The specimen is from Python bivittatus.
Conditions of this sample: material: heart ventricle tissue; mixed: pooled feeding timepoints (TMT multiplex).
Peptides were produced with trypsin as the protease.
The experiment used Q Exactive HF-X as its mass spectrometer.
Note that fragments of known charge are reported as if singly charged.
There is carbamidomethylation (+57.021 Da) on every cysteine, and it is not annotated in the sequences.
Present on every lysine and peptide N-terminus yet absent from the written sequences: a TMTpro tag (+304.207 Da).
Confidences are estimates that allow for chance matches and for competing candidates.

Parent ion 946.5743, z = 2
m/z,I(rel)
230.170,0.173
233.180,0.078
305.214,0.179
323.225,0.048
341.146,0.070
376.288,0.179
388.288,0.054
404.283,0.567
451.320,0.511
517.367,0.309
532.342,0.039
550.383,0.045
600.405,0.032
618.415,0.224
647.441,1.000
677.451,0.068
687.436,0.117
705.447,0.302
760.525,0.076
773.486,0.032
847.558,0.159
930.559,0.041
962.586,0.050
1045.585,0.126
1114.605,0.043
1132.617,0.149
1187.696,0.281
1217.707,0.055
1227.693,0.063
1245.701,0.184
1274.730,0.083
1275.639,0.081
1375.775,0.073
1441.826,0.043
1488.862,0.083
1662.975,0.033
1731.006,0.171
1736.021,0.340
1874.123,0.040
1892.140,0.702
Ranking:
  VQVAAIEGGALQK | 55%
  something else | 45%
Neutral mass: 1891.134 Da
What each peak is: 305.214 = whole tag, 376.288 = a1, 404.283 = b1, 451.320 = y1, 532.342 = b2, 773.486 = b5, 1441.826 = b12, 1488.862 = y12, 1892.140 = prec